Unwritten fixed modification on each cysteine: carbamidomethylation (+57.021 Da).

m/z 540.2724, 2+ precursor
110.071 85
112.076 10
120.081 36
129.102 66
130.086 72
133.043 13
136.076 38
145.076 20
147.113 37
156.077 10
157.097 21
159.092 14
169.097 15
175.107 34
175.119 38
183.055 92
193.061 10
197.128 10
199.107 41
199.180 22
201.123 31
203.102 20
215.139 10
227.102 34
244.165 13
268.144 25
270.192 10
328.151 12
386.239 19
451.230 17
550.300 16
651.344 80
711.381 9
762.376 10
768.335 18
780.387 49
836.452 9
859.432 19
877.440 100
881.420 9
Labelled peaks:
m/z 175.119: y1
m/z 451.230: y3
m/z 550.300: y4
m/z 651.344: y5
m/z 780.387: y6
m/z 877.440: y7
m/z 203.102: b2
m/z 762.376: y6-H2O
m/z 859.432: y7-H2O
m/z 175.107: a2
m/z 328.151: internal TPE
m/z 120.081: F immonium
Peptide: TTPETVFER, secure
Monoisotopic mass: 1078.5295 Da
Precursor mass error: +0.7 ppm
Explained intensity: 36%
Backbone bonds with an ion: 6 of 8
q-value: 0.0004
From protein: Deoxynucleoside kinase-like (LOC118264210, A0A2H1VC47)
Residues: 155-163
Taxon: Spodoptera frugiperda

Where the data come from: Organisms in this study: Spodoptera frugiperda and Trichoplusia ni. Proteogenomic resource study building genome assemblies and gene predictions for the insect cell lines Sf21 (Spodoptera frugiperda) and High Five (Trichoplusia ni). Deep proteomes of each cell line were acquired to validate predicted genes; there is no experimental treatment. Sample conditions: strain: Sf21; material: cells; extract: tryptic peptides, high pH reversed-phase prefractionated; method: MaxQuant Andromeda peak list, HCD FTMS. Cleaved with trypsin. Fragment m/z values are singly charged equivalents where a charge could be assigned, and as recorded otherwise.